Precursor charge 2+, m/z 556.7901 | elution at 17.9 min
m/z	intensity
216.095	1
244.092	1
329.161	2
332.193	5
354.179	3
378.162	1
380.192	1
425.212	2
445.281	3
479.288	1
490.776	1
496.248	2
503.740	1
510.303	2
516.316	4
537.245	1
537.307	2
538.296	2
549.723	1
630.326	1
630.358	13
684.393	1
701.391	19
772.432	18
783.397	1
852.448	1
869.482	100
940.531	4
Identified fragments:
216.095 → a3
244.092 → b3
332.193 → y4
354.179 → internal PAAN
425.212 → internal PAANA
445.281 → y5
516.316 → y6
538.296 → internal PAANAI
630.358 → y7
701.391 → y8
772.432 → y9
852.448 → y10-NH3
869.482 → y10
940.531 → y11
Best match: DGAPAANAIAGGK
Est. probability: 99%
Other candidates: none in contention
Modified residues: none; Calculated monoisotopic mass: 1111.5622 Da; Precursor mass error: +3.1 ppm; Matched intensity: 90%; Cleavages seen: 8 of 12; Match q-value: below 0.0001; Taxon: Caulobacter vibrioides

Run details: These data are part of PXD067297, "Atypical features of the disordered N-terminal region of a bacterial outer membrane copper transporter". Species: Caulobacter vibrioides NA1000. The proteins underwent trypsin digestion. Instrument: timsTOF Pro.